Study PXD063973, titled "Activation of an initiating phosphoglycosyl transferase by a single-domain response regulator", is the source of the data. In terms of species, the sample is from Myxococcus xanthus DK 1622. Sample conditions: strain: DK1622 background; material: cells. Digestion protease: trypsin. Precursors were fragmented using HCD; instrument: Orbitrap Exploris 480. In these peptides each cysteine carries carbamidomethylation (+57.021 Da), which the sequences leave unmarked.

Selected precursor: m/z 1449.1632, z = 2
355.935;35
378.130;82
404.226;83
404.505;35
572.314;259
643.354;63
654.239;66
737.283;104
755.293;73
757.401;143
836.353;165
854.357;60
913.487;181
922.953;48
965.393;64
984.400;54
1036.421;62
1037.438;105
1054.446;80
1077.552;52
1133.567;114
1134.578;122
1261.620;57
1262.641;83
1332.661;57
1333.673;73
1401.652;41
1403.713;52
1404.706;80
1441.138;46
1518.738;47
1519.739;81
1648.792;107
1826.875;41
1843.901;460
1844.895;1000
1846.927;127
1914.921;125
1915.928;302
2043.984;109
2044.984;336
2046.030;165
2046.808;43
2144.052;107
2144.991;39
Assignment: DFDFETVEAPVEDAAQGYGVNAPAGTAR, 99%
Modified residues: none; Theoretical neutral mass: 2896.3151 Da; Precursor error: -1.1 ppm; Share of listed intensity explained: 69%; Backbone bonds with an ion: 16 of 27; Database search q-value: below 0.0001; Taxon: Myxococcus xanthus; Observed mass: 2896.312 Da
Peak identities: 378.130 = b3+; 404.226 = y4+; 572.314 = y6+; 643.354 = y7+; 654.239 = b5+; 737.283 = b6-H2O+; 755.293 = b6+; 757.401 = y8+; 836.353 = b7-H2O+; 854.357 = b7+; 913.487 = y10+; 965.393 = b8-H2O+; 1036.421 = b9-H2O+; 1054.446 = b9+; 1133.567 = y12+; 1134.578 = y12+ 13C; 1261.620 = y13+; 1332.661 = y14+; 1333.673 = y14+ 13C; 1403.713 = y15+; 1404.706 = y15+ 13C; 1518.738 = y16+; 1519.739 = y16+ 13C; 1826.875 = y19-NH3+; 1843.901 = y19+; 1844.895 = y19+ 13C; 1914.921 = y20+; 2043.984 = y21+